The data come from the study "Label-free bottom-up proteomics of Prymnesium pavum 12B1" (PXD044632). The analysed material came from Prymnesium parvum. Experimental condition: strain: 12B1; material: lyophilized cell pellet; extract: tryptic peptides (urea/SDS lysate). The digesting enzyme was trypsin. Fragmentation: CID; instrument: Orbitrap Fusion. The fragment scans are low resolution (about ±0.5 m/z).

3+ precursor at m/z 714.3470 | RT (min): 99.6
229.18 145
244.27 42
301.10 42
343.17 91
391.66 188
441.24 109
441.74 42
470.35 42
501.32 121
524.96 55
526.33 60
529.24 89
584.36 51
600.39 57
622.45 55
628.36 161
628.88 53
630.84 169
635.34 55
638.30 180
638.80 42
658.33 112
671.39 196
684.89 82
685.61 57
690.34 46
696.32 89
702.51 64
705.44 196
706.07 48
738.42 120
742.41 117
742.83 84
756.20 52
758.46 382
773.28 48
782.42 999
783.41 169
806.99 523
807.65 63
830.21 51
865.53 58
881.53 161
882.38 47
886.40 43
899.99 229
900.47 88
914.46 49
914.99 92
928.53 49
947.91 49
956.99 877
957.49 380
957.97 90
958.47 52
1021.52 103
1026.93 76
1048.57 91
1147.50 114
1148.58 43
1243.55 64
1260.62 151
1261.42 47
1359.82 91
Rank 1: VENWEDLGFGIVPTNGHTR
ID confidence: 0.99
PTMs: none
Molecular formula: C95H141N27O30
Precursor error: -6.8 ppm
Bonds covered: 13 of 18
From protein: Branched-chain-amino-acid transaminase (AB1Y20_004590, A0AB34IZP2)
Position in protein: 57-75
Species: Prymnesium parvum
Labelled peaks: 229.18 = b_2; 343.17 = b_3; 391.66 = y_7 2+; 441.24 = y_8 2+; 470.35 = y_4; 501.32 = a_4; 526.33 = y_10 2+; 529.24 = b_4; 584.36 = y_5; 628.36 = y_12 2+; 630.84 = b_11 2+; 638.30 = y_17 3+; 658.33 = b_5; 671.39 = b_12-H2O 2+; 684.89 = y_13 2+; 742.41 = y_14 2+; 773.28 = b_6; 782.42 = y_7; 783.41 = y_7 isotope; 806.99 = y_15 2+; 881.53 = y_8; 882.38 = y_8 isotope; 886.40 = b_7; 899.99 = y_16 2+; 956.99 = y_17 2+; 1021.52 = y_18 2+; 1147.50 = b_10; 1148.58 = b_10 isotope; 1243.55 = b_11-NH3; 1260.62 = b_11; 1359.82 = b_12